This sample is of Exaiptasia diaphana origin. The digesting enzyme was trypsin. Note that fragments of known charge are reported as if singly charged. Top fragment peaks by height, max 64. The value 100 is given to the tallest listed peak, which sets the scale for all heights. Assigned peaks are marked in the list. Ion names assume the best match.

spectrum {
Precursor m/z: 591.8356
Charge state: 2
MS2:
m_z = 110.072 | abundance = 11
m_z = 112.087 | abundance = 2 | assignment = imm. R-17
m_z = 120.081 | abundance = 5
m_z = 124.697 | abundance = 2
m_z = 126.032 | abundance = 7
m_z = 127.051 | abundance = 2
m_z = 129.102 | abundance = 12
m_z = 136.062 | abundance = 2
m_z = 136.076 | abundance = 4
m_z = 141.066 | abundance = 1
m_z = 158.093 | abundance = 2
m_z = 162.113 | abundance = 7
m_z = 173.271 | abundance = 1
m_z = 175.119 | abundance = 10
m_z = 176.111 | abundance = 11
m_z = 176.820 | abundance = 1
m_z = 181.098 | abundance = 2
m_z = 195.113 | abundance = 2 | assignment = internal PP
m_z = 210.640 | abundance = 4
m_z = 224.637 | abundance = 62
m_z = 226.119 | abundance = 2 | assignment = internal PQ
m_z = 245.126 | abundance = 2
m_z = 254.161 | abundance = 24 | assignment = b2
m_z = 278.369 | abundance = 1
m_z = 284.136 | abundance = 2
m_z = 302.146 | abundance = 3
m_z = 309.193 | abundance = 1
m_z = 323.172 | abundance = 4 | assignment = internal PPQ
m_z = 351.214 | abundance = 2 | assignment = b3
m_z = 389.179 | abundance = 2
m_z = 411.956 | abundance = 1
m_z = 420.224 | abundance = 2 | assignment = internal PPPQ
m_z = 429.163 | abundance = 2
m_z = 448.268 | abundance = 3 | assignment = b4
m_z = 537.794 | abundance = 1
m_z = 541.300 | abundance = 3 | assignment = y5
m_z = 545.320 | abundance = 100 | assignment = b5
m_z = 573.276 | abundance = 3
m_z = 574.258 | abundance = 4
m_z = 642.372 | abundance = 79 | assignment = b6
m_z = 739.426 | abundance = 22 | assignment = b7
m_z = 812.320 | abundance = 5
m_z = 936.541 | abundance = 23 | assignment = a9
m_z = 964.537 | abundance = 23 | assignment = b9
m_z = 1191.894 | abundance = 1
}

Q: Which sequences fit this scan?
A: RPPPPPPPQLS, 0.99

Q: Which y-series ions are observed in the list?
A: y5.